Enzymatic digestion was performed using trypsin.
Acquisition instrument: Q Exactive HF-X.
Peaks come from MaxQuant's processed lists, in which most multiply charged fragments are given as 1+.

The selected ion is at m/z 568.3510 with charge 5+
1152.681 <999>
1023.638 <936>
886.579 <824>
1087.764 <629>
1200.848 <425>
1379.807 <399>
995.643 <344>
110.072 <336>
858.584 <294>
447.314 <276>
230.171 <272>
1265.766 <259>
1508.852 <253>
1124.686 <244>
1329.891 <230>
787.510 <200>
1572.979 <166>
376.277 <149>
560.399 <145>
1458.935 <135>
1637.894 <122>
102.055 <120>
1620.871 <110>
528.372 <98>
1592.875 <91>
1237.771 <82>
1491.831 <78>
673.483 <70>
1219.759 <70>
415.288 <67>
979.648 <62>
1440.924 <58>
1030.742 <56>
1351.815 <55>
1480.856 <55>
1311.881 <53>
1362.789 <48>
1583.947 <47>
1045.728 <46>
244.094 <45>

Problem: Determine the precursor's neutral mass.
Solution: The neutral mass is 2836.719 Da, from (m/z − 1.00728) × 5.

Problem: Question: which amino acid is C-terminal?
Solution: K = lysine.

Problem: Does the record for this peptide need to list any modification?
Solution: Reportable modification: yes; a TMT 6/10/11-plex tag on the N-terminus, a TMT 6/10/11-plex tag on K3, a TMT 6/10/11-plex tag on K13 and a TMT 6/10/11-plex tag on K17.

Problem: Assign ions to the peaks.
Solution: 102.055 is immonium E, 110.072 is immonium H, 230.171 is intact tag, 244.094 is int(NE), 376.277 is y1+, 415.288 is int(GK(+229.16)), 447.314 is y2+, 528.372 is int(IGK(+229.16)), 560.399 is y3+, 673.483 is y4+, 787.510 is b3+, 858.584 is a4+, 886.579 is b4+, 995.643 is a5+, 1023.638 is b5+, 1030.742 is y5+, 1087.764 is y6+, 1124.686 is a6+, 1152.681 is b6+, 1200.848 is y7+, 1237.771 is a7+, 1265.766 is b7+, 1311.881 is y8-H2O+, 1329.891 is y8+, 1351.815 is a8+, 1362.789 is b8-NH3+, 1379.807 is b8+, 1440.924 is y9-H2O+, 1458.935 is y9+, 1480.856 is a9+, 1491.831 is b9-NH3+, 1508.852 is b9+, 1572.979 is y10+, 1620.871 is b10-NH3+, 1637.894 is b10+

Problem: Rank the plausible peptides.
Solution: (+229.16)-AEK(+229.16)VHELNEEIGK(+229.16)LLAK(+229.16)
ID confidence: 0.99

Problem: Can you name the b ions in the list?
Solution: b3, b4, b5, b6, b7, b8, b9 and b10.